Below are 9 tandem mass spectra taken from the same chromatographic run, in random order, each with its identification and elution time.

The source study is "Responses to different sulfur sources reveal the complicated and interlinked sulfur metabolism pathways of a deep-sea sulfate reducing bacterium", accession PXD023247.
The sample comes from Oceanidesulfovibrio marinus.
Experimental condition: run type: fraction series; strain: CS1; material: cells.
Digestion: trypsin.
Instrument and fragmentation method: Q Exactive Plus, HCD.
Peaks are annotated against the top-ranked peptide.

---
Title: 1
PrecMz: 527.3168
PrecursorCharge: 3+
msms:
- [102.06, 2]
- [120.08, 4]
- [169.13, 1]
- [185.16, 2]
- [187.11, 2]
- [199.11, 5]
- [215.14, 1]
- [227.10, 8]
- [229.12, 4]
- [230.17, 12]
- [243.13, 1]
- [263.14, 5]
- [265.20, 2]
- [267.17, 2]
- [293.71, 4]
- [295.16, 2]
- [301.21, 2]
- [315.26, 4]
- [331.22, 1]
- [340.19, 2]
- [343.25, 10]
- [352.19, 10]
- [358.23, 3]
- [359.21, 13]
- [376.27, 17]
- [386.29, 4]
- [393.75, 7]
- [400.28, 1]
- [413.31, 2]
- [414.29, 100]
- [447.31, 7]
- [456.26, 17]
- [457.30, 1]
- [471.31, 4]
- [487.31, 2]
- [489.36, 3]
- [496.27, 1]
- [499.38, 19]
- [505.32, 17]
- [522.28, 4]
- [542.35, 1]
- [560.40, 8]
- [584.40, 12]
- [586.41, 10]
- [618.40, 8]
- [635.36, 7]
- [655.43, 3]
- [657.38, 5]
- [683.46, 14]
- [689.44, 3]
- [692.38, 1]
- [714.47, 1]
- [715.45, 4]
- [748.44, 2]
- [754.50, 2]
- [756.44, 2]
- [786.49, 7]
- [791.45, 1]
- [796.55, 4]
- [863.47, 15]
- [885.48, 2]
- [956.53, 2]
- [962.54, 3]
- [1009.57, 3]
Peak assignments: 376.27 (y_1+), 505.32 (y_2+), 618.40 (y_3+), 522.28 (b_2+), 635.36 (b_3+), 748.44 (b_4+), 863.47 (b_5+), 962.54 (b_6+), 487.31 (y_2-H2O+), 102.06 (E immonium), 230.17 (tag ion)
Suggested sequence: (tmt)-YEILDVLEK(tmt) - 0.98
Recorded at 53.8 min

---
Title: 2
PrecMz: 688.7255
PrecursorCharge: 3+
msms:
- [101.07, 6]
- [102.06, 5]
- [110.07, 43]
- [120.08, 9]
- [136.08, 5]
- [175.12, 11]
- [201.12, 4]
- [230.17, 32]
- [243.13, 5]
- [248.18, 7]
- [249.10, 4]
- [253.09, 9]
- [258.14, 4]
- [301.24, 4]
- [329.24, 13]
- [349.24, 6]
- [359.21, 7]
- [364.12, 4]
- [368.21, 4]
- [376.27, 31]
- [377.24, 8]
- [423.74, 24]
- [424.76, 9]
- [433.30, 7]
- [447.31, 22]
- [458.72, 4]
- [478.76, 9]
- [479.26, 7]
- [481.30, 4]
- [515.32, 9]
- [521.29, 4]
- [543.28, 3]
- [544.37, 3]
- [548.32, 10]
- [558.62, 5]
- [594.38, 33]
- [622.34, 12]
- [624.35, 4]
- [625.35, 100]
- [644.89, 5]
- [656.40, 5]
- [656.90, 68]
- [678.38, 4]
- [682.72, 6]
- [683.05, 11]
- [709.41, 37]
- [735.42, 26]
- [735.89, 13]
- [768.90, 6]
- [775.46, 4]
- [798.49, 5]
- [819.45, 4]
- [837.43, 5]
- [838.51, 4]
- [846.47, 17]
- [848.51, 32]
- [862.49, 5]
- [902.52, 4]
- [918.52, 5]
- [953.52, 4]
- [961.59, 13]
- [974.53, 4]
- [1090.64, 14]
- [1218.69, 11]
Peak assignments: 376.27 (y_1+), 447.31 (y_2+), 594.38 (y_3+), 709.41 (y_4+), 846.47 (y_5+), 423.74 (y_5++), 974.53 (y_6+), 521.29 (b_3+), 622.34 (b_4+), 735.42 (b_5+), 848.51 (b_6+), 961.59 (b_7+), 1090.64 (b_8+), 1218.69 (b_9+), 678.38 (b_10++), 735.89 (b_11++), 478.76 (y_6-H2O++), 479.26 (y_6-NH3++), 543.28 (y_7-H2O++), 682.72 (precursor-H2O+++), 683.05 (precursor-NH3+++), 243.13 (internal LE), 253.09 (internal HD), 101.07 (Q immonium), 102.06 (E immonium), 110.07 (H immonium), 120.08 (F immonium), 136.08 (Y immonium), 230.17 (tag ion)
Suggested sequence: (tmt)-GYATLLLEQHDFAK(tmt) - 0.99
Recorded at 44.6 min

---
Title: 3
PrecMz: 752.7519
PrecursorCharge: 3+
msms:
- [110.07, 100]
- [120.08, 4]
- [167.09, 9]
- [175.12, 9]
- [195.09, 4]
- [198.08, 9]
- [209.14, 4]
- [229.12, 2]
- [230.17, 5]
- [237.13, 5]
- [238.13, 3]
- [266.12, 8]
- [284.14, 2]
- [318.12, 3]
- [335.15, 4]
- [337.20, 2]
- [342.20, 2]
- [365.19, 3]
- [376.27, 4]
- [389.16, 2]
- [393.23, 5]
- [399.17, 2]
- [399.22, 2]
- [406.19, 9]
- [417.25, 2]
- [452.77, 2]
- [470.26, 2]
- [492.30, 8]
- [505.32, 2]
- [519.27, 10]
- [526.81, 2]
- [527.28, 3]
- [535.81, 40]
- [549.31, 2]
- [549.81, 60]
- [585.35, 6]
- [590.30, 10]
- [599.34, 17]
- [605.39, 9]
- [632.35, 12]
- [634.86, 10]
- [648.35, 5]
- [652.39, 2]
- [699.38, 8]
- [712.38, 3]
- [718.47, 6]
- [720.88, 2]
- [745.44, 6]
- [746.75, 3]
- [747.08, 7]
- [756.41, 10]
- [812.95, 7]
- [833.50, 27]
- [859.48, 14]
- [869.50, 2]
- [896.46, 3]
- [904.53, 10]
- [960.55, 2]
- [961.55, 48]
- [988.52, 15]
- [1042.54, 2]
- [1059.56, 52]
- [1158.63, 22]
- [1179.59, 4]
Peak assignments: 175.12 (y_1+), 335.15 (y_2+), 406.19 (y_3+), 519.27 (y_4+), 632.35 (y_5+), 745.44 (y_6+), 859.48 (y_7+), 988.52 (y_8+), 1059.56 (y_9+), 1158.63 (y_10+), 648.35 (y_11++), 712.38 (y_13++), 393.23 (b_1+), 492.30 (b_2+), 605.39 (b_3+), 718.47 (b_4+), 833.50 (b_5+), 904.53 (b_6+), 961.55 (b_7+), 549.81 (b_8++), 599.34 (b_9++), 634.86 (b_10++), 699.38 (b_11++), 756.41 (b_12++), 812.95 (b_13++), 869.50 (b_14++), 318.12 (y_2-NH3+), 389.16 (y_3-NH3+), 1042.54 (y_9-NH3+), 746.75 (precursor-H2O+++), 747.08 (precursor-NH3+++), 167.09 (internal GH-CO), 195.09 (internal GH), 209.14 (internal HV-CO), 229.12 (internal LD), 237.13 (internal HV), 266.12 (internal AGH), 342.20 (internal LLD), 365.19 (internal AGHV), 470.26 (internal ENLL), 110.07 (H immonium), 230.17 (tag ion)
Suggested sequence: (tmt)-YVLLDAGHVAENLLLAC(cam)R - 0.99
Recorded at 56.2 min

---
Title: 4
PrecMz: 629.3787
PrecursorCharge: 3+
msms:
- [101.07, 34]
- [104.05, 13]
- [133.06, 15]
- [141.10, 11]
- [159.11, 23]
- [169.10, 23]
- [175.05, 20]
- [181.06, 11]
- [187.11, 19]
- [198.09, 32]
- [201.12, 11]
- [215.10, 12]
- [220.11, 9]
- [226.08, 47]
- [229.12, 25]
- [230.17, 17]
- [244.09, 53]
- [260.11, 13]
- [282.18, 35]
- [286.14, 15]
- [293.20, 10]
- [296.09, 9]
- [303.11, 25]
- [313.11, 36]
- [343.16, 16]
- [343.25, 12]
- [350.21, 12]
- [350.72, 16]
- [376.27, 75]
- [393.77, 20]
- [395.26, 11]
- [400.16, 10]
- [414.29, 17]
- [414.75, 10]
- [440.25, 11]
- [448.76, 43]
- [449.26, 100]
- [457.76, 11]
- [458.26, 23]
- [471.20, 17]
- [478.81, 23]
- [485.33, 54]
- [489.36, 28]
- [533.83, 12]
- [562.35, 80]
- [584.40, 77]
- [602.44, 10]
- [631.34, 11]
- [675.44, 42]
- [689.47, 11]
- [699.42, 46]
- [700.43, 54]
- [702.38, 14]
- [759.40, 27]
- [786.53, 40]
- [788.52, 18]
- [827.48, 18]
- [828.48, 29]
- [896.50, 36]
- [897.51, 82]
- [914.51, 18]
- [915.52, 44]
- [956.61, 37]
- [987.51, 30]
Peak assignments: 376.27 (y_1+), 489.36 (y_2+), 602.44 (y_3+), 689.47 (y_4+), 786.53 (y_5+), 393.77 (y_5++), 631.34 (b_4+), 702.38 (b_5+), 759.40 (b_6+), 987.51 (b_8+), 230.17 (tag ion)
Suggested sequence: (tmt)-AVC(cam)AAGIDLPSLIK(tmt) - 0.99
Recorded at 53.6 min

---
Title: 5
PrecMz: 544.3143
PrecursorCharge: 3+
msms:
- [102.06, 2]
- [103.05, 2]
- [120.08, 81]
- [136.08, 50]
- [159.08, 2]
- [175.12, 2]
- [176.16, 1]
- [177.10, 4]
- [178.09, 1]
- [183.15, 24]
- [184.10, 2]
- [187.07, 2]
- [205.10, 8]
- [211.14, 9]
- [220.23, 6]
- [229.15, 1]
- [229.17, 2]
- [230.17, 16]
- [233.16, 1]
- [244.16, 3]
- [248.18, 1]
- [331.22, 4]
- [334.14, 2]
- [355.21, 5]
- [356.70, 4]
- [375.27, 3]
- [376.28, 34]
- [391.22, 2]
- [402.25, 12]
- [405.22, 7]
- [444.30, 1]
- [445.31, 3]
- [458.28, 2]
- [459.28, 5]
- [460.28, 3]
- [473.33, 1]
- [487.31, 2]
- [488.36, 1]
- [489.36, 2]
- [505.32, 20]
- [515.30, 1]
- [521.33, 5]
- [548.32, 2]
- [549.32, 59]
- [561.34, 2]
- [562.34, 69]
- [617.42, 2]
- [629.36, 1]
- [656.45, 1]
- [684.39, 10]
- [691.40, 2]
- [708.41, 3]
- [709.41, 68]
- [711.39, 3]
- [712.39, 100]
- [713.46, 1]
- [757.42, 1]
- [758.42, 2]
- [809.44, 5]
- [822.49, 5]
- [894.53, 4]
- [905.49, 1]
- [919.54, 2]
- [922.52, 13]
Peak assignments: 376.28 (y_1+), 505.32 (y_2+), 562.34 (y_3+), 709.41 (y_4+), 355.21 (y_4++), 822.49 (y_5+), 919.54 (y_6+), 460.28 (y_6++), 331.22 (b_1+), 402.25 (b_2+), 549.32 (b_3+), 712.39 (b_4+), 809.44 (b_5+), 922.52 (b_6+), 487.31 (y_2-H2O+), 244.16 (y_2-H2O++), 691.40 (y_4-H2O+), 521.33 (a_3+), 684.39 (a_4+), 894.53 (a_6+), 159.08 (internal GE-CO), 177.10 (internal FG-CO), 183.15 (internal PI-CO), 187.07 (internal GE), 205.10 (internal FG), 211.14 (internal PI), 334.14 (internal FGE), 102.06 (E immonium), 120.08 (F immonium), 136.08 (Y immonium), 230.17 (tag ion)
Suggested sequence: (tmt)-TAFYPIFGEK(tmt) - 0.99
Recorded at 49.4 min

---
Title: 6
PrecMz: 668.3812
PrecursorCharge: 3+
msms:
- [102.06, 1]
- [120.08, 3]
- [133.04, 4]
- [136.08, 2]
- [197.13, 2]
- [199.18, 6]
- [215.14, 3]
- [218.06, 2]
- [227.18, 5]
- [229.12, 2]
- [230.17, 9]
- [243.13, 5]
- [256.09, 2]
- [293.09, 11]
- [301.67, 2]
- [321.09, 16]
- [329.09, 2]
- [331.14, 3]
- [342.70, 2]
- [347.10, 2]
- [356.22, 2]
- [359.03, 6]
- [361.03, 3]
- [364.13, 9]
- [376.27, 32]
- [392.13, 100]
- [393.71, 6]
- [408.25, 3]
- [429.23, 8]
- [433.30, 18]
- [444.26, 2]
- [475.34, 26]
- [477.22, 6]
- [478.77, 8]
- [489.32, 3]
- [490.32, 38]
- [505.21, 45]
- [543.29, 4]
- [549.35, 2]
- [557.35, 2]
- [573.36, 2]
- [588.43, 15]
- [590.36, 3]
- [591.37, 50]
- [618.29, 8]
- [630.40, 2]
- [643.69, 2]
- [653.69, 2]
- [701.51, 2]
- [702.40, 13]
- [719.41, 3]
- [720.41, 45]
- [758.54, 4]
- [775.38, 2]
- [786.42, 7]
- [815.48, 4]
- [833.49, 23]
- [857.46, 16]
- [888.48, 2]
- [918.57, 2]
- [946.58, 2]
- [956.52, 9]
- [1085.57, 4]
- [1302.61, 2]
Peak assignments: 376.27 (y_1+), 475.34 (y_2+), 588.43 (y_3+), 701.51 (y_4+), 758.54 (y_5+), 918.57 (y_6+), 444.26 (b_2+), 557.35 (b_3+), 786.42 (b_5+), 857.46 (b_6+), 956.52 (b_7+), 1085.57 (b_8+), 1302.61 (b_10+), 102.06 (E immonium), 133.04 (C(cam) immonium), 230.17 (tag ion)
Suggested sequence: (tmt)-VDINDAVEC(cam)GLLVK(tmt) - 0.99
Recorded at 49.8 min

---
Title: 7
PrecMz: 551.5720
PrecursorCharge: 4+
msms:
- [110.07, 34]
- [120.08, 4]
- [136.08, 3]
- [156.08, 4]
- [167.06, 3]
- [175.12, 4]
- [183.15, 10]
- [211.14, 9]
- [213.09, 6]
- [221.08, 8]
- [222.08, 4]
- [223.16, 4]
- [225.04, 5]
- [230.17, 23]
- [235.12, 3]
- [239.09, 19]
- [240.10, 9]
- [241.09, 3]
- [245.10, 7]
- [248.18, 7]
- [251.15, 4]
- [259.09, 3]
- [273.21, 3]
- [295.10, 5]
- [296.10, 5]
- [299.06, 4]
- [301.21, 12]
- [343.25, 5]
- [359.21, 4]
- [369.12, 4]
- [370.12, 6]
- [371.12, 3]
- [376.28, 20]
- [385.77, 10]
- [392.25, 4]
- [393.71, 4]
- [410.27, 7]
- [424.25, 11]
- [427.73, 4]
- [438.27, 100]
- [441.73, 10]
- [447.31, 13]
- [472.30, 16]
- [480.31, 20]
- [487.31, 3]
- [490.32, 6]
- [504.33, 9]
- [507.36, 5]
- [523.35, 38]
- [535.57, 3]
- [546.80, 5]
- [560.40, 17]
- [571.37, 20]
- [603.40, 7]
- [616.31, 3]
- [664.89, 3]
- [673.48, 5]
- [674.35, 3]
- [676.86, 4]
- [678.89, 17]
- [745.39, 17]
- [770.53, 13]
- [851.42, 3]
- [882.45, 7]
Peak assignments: 376.28 (y_1+), 504.33 (y_2+), 603.40 (y_3+), 424.25 (y_5++), 359.21 (b_1+), 472.30 (b_2+), 571.37 (b_3+), 678.89 (b_8++), 487.31 (y_2-NH3+), 392.25 (y_5-CH4SO++), 535.57 (precursor-CH4SO++++), 230.17 (tag ion)
Suggested sequence: (tmt)-ELVPDSEK(tmt)PM(ox)VQK(tmt) - 0.99
Another precursor seems to contribute: (tmt)-VDETAHPLLAK(tmt) (3+), giving 447.31 (y_2+), 560.40 (y_3+), 673.48 (y_4+), 674.35 (b_4+), 745.39 (b_5+), 770.53 (y_5+), 882.45 (b_6+)
Recorded at 30.8 min

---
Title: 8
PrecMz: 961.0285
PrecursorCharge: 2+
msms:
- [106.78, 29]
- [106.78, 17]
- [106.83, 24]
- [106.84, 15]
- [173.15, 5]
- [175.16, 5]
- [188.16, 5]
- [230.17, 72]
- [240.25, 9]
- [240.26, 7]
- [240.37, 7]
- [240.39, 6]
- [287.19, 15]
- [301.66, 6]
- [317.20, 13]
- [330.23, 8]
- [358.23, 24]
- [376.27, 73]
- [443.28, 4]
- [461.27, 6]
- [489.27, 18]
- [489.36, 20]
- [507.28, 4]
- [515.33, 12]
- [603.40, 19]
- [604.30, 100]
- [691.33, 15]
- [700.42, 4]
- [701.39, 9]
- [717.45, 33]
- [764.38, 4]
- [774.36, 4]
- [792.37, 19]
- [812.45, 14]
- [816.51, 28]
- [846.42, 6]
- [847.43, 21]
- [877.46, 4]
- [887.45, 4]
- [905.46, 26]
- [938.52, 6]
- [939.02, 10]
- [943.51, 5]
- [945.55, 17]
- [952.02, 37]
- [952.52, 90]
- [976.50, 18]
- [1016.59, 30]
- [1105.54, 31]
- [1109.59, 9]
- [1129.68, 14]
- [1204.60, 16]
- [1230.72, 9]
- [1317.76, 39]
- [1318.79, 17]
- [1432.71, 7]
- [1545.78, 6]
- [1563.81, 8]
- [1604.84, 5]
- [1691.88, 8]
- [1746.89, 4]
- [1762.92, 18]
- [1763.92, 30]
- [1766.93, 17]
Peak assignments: 376.27 (y_1+), 489.36 (y_2+), 603.40 (y_3+), 717.45 (y_4+), 816.51 (y_5+), 945.55 (y_6+), 1016.59 (y_7+), 1129.68 (y_8+), 1230.72 (y_9+), 1317.76 (y_10+), 1563.81 (y_12+), 287.19 (b_1+), 358.23 (b_2+), 489.27 (b_3+), 604.30 (b_4+), 691.33 (b_5+), 792.37 (b_6+), 905.46 (b_7+), 976.50 (b_8+), 1105.54 (b_9+), 1204.60 (b_10+), 1432.71 (b_12+), 1545.78 (b_13+), 700.42 (y_4-NH3+), 774.36 (b_6-H2O+), 887.45 (b_7-H2O+), 330.23 (a_2+), 461.27 (a_3+), 764.38 (a_6+), 877.46 (a_7+), 952.02 (precursor-H2O++), 952.52 (precursor-NH3++), 230.17 (tag ion)
Suggested sequence: (tmt)-GAMDSTIAEVNNLK(tmt) - 0.99
Recorded at 39.8 min

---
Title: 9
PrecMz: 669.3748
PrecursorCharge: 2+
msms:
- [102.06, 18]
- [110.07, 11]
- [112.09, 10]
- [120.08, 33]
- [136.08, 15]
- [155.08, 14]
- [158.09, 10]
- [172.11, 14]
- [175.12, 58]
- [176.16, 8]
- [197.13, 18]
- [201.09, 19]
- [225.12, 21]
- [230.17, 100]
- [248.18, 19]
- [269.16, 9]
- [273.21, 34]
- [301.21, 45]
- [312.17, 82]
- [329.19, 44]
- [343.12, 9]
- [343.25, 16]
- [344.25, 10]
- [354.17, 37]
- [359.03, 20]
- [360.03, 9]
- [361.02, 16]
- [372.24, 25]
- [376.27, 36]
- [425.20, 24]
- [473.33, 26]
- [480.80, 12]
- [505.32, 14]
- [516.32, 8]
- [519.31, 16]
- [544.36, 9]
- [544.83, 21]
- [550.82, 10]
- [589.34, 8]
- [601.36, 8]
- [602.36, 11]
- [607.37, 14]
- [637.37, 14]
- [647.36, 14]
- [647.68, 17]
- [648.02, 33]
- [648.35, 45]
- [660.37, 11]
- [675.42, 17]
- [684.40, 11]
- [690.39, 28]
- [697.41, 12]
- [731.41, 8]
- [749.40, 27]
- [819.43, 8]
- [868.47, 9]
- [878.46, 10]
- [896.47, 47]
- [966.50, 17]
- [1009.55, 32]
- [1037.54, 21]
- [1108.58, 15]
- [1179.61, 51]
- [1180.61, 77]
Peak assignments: 175.12 (y_1+), 329.19 (y_3+), 589.34 (y_5+), 690.39 (y_6+), 819.43 (y_7+), 966.50 (y_8+), 1037.54 (y_9+), 301.21 (b_1+), 372.24 (b_2+), 519.31 (b_3+), 648.35 (b_4+), 749.40 (b_5+), 896.47 (b_6+), 1009.55 (b_7+), 158.09 (y_1-NH3+), 312.17 (y_3-NH3+), 878.46 (b_6-H2O+), 273.21 (a_1+), 344.25 (a_2+), 868.47 (a_6+), 660.37 (precursor-H2O++), 155.08 (internal PG), 102.06 (E immonium), 112.09 (R-NH3 immonium), 120.08 (F immonium), 230.17 (tag ion)
Suggested sequence: (tmt)-AAFETFLPGR - 0.99
Recorded at 43.7 min